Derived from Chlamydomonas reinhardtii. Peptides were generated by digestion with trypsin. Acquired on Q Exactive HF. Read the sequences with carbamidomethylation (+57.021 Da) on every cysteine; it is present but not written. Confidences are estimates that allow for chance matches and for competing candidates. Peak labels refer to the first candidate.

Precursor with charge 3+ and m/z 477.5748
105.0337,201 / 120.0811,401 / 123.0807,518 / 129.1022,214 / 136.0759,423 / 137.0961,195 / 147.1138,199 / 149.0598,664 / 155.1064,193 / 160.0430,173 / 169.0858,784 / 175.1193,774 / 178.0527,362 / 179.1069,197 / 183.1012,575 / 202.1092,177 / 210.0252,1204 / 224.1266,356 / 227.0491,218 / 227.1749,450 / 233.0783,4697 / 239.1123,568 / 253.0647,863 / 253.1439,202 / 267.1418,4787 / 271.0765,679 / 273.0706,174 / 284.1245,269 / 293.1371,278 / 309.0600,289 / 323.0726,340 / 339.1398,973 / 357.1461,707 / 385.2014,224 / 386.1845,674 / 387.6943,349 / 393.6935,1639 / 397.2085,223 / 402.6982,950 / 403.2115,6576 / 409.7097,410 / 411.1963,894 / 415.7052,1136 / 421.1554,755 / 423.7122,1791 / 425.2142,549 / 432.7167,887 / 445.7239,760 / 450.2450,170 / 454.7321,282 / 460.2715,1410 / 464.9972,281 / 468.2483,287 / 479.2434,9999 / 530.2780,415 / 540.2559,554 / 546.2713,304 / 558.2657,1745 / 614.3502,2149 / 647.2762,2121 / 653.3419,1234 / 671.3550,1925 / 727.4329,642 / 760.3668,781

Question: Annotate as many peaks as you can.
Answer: y3 403.2115, y5 647.2762, b6 671.3550, b5 558.2657, b6-H2O 653.3419, b4 411.1963, y6 760.3668, y1 175.1193, y3-NH3 386.1845, b2 239.1123, b5-H2O 540.2559, Imm-F 120.0811, y9++ 546.2713, y3-H2O 385.2014, y3++ 202.1092

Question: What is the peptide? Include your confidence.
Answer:
1. THTAFLLEDPMR | 99%

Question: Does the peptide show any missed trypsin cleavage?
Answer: None present.